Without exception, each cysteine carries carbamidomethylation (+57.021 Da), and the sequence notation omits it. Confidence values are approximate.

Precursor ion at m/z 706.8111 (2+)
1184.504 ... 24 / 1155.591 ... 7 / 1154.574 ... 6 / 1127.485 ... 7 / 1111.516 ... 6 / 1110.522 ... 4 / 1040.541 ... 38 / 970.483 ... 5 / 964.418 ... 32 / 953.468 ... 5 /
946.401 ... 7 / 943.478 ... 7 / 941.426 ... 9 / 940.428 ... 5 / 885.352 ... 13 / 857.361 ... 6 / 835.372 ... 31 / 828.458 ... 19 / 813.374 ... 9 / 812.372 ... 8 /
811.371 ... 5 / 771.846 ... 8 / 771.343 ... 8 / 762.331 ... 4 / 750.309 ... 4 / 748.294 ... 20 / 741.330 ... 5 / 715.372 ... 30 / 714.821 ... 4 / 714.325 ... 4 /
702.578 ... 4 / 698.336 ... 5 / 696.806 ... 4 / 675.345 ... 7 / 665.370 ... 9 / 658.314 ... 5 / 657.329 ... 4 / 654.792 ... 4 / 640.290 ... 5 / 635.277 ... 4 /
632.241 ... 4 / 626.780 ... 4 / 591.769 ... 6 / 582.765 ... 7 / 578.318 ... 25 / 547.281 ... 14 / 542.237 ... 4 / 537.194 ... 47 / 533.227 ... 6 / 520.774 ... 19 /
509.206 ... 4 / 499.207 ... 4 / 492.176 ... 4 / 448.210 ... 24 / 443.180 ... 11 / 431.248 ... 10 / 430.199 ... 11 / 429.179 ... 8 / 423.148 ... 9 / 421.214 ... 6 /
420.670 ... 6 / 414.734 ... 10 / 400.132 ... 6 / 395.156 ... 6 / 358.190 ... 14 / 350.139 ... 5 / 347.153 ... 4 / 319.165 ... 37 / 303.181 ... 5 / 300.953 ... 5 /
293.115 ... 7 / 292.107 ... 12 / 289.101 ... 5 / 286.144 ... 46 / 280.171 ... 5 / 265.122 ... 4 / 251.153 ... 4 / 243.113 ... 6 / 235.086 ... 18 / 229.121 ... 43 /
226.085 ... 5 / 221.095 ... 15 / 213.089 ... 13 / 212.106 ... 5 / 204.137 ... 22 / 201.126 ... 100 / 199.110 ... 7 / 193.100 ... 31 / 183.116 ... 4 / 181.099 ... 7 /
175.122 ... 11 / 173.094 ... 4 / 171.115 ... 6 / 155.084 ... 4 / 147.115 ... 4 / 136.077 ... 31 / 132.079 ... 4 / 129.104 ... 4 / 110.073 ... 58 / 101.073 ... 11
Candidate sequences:
* DLGYECQVEN(deam)GK 0.99
Modifications: deamidation on N10 | Formula: C58H89N15O24S | Theoretical neutral mass: 1411.5926 Da | Mass error: +10.7 ppm | Cleavages seen: 10 of 11 | Order taken from the database: D1-L2
Peak identities: 147.115 is y1; 204.137 is y2; 319.165 is y3; 448.210 is y4; 547.281 is y5; 675.345 is y6; 835.372 is y7; 964.418 is y8; 1127.485 is y9; 1184.504 is y10; 229.121 is b2; 286.144 is b3; 129.104 is y1-H2O; 430.199 is y4-H2O; 657.329 is y6-H2O; 658.314 is y6-NH3; 946.401 is y8-H2O; 640.290 is y11-H2O++; 201.126 is a2; 350.139 is int. GYE; 101.073 is immonium Q; 136.077 is immonium Y

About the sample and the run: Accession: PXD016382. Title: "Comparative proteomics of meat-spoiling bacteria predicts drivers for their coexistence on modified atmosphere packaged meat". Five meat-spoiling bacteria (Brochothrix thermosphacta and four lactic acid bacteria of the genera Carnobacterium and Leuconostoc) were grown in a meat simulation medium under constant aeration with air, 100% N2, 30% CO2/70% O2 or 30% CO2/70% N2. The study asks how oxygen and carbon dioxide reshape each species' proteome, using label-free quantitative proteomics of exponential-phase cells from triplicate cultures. Recorded for this sample: material: bacterial cells; medium: meat simulation medium; time: exponential growth phase. The proteins were cleaved with trypsin. Instrument used: Q Exactive HF-X. Fragmentation used: HCD.